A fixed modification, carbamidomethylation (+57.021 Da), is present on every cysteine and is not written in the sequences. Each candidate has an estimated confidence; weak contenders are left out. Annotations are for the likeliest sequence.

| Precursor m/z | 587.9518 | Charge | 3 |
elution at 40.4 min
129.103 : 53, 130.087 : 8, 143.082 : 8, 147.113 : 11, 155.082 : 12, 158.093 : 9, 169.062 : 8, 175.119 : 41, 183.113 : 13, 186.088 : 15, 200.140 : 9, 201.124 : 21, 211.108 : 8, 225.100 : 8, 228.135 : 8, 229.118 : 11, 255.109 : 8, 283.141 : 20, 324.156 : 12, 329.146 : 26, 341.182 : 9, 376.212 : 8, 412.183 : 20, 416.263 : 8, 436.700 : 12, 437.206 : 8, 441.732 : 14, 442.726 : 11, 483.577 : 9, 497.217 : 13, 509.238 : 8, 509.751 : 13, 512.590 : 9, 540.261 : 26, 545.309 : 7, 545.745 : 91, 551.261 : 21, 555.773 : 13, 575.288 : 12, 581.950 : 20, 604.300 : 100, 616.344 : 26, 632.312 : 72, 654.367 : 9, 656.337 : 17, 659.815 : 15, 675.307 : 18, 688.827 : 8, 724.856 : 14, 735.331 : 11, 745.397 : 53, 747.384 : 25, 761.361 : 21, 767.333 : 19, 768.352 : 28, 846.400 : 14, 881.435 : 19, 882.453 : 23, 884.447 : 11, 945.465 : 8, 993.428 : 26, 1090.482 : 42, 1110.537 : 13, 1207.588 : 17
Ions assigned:
175.119: y_1
551.261: y_5
767.333: y_7
993.428: y_9
497.217: y_9^2+
1090.482: y_10
545.745: y_10^2+
688.827: y_13^2+
186.088: b_2
169.062: b_2-NH3
255.109: b_3-H2O
376.212: b_8-H2O^2+
158.093: a_2
581.950: precursor-H2O^3+
324.156: internal PPE
Sequences that fit: {"QGSLSAKPPESEGFGDR": "90%"}
Modifications: none; Theoretical neutral mass: 1760.8329 Da; Error: +0.4 ppm; Bonds covered: 7 of 16; Source protein: Ankyrin repeat domain-containing protein 27 (ANKRD27, Q96NW4); Taxon: Homo sapiens; Order not fixed by the main ion series: Q1-G2, S3-L4, S5-K7, P9-E10, S11-E12, G13-D16
Apparently also in the isolation window: AAPGQEPPEHMAELQR (3+), giving b_2 143.082, y_3 416.263, y_4 545.309, y_5 616.344, y_6 747.384, y_7 884.447, y_9 1110.537, y_10 1207.588

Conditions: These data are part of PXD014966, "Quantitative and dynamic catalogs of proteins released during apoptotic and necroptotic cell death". The specimen is from Homo sapiens. Recorded for this sample: time: 7 h; method: label-free. Enzymatic digestion was performed using trypsin. Fragmentation = HCD.